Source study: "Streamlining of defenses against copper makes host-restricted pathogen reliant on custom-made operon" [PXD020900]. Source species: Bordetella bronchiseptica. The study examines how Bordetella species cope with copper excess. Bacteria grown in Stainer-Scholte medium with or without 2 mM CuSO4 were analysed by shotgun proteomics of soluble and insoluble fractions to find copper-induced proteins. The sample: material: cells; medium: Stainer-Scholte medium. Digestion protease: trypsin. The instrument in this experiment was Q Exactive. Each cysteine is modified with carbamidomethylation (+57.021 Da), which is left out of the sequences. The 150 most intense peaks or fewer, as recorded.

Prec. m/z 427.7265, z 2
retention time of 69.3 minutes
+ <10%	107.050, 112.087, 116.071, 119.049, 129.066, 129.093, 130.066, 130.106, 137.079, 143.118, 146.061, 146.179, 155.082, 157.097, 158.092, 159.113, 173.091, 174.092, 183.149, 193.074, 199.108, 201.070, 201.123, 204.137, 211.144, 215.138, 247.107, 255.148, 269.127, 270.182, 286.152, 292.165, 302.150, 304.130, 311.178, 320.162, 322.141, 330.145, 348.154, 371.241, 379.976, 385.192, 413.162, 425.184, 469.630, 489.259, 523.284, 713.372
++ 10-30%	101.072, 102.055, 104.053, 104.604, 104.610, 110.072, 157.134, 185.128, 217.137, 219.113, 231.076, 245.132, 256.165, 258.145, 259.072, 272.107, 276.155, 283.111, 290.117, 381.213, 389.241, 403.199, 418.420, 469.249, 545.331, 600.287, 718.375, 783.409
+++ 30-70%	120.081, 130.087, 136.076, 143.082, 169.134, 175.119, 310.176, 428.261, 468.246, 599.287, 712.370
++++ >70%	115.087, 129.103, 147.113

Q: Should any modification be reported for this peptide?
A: Nope.

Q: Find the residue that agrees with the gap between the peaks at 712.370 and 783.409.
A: Observed difference: 71.039. Matching residue: alanine (A). Residue mass: 71.037.

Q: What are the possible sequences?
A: AALMSAYK
Match probability: 0.85
Alternatives: AAIMSAYK - 0.10
The I/L forms fit the peaks equally well.

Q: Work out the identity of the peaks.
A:
imm M 104.05
a2 115.09
y1-H2O 129.10
y1-NH3 130.09
y1-H2O iso1 130.11
imm Y 136.08
imm Y iso1 137.08
b2 143.08
y1 147.11
b3 256.17
int(MSA-H2O) 272.11
int(MSA) 290.12
y2-H2O 292.17
int(SAY-H2O) 304.13
y2 310.18
y2 iso1 311.18
int(SAY) 322.14
y3 381.21
int(ALMS) 403.20
y4 468.25
y4 iso1 469.25
y5 599.29
y5 iso1 600.29
y6 712.37
y6 iso1 713.37
y7 783.41

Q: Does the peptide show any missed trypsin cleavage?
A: Count: 0.

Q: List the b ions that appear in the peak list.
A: b2 and b3.

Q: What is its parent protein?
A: ABC transporter, quaternary amine uptake transporter family, substrate-binding protein (L490_3215, A0ABR4R9R4), residues 197 to 204; the same sequence is also encoded elsewhere (other genes: 1).